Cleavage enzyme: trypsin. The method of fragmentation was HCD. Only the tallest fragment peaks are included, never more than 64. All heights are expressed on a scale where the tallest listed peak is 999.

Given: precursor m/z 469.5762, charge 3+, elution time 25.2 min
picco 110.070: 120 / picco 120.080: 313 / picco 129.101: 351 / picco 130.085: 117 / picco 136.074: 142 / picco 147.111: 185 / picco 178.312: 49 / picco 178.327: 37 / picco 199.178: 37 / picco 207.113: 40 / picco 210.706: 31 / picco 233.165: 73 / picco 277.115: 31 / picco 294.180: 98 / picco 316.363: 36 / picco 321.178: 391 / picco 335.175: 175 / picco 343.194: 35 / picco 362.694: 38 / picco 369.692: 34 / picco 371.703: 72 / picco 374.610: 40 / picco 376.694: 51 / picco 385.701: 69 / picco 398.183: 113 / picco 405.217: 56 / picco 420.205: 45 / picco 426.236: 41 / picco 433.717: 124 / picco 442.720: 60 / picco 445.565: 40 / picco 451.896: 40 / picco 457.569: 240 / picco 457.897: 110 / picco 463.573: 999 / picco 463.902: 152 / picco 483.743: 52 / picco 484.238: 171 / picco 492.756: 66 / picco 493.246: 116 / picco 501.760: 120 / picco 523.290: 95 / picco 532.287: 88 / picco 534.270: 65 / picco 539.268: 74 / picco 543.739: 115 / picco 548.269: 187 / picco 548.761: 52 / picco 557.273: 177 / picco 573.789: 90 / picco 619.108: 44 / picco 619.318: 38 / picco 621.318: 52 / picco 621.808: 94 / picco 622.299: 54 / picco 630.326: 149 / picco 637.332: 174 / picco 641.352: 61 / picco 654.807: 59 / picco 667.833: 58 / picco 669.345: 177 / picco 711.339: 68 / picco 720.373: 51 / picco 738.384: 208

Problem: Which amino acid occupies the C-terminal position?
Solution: K (lysine).

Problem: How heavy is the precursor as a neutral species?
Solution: M = (m/z − 1.00728) × 3 = 1405.707 Da.

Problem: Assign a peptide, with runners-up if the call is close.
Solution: FLRDHTNTQFK
Reliability: 0.99
Not ruled out: none close

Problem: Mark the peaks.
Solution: y1+ +K at 147.111, y2+ +F at 294.180, y4+ +TQ at 523.290, y5+ +N at 637.332, y6+ +T at 738.384, y6++ at 369.692, y9++ +RDH at 573.789, y10++ +L at 630.326, b4+ at 532.287, b5+ +H at 669.345, b5++ at 335.175, b6++ +T at 385.701, b7++ +N at 442.720, b8++ +T at 493.246, b9++ +Q at 557.273, y1-H2O+ at 129.101, y1-NH3+ at 130.085, y3-NH3+ at 405.217, y5-H2O+ at 619.318, y6-H2O+ at 720.373, y10-H2O++ at 621.318, b6-H2O++ at 376.694, b7-H2O++ at 433.717, b8-H2O++ at 484.238, b9-H2O++ at 548.269, b9-NH3++ at 548.761, b10-H2O++ at 621.808, b10-NH3++ at 622.299, a2+ at 233.165, a5+ at 641.352, prec-H2O+++ at 463.573, prec-NH3+++ at 463.902, immonium H at 110.070, immonium F at 120.080